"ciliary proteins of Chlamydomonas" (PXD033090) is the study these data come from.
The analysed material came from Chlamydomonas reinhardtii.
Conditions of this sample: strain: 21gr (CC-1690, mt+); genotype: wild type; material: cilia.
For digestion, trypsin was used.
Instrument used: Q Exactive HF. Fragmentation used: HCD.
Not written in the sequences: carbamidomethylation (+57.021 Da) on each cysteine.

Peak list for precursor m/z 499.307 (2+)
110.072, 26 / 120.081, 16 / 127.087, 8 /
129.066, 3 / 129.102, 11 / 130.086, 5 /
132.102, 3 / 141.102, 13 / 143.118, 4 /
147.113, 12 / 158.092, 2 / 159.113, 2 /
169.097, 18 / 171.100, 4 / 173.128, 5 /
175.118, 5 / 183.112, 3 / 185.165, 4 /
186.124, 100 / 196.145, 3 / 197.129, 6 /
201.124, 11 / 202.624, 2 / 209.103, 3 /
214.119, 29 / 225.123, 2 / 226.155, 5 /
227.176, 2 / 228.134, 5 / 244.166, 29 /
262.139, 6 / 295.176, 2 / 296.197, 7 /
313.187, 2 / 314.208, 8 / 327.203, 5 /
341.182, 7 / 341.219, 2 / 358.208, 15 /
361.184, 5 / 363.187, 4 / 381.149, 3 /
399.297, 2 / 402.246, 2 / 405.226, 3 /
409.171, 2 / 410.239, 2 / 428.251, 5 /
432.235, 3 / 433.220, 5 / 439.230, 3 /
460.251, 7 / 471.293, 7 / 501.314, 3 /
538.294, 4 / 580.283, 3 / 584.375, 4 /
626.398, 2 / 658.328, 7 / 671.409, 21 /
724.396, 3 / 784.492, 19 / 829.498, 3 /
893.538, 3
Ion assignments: 147.11 = y1 | 244.17 = y2 | 358.21 = y3 | 471.29 = y4 | 584.38 = y5 | 671.41 = y6 | 784.49 = y7 | 214.12 = b2 | 327.20 = b3 | 129.10 = y1-18 | 130.09 = y1-17 | 226.16 = y2-18 | 341.18 = y3-17 | 186.12 = a2 | 173.13 = int IS-28 | 183.11 = int IS-18 | 201.12 = int IS | 227.18 = int LL | 228.13 = int LN | 296.20 = int ISL-18 | 314.21 = int ISL | 341.22 = int LLN | 428.25 = int SLLN
Assignment: NVISLLNPK
ID confidence: 99%
Modifications: none
Calculated mass: 996.5968 Da
From protein: Flagellar associated protein (CHLRE_12g536600v5, A0A2K3D574)
Location: 390-398
Observed mass: 996.599 Da
Order not shown by the fragments: N1-V2